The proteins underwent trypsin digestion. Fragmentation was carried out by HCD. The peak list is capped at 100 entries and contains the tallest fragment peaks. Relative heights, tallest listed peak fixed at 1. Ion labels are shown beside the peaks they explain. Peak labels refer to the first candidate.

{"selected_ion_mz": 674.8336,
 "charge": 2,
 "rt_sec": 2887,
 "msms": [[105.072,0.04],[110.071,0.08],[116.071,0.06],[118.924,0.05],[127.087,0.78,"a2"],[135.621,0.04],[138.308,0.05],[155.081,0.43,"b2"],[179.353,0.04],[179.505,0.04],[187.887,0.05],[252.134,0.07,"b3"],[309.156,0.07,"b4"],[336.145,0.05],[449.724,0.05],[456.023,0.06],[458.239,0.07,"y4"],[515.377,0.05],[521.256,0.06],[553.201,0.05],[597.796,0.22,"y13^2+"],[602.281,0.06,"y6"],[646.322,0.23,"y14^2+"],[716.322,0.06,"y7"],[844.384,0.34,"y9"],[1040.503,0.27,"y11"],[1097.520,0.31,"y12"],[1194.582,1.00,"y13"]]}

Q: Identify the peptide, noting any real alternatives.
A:
#1 GPPGPVGANGSPGER | 0.99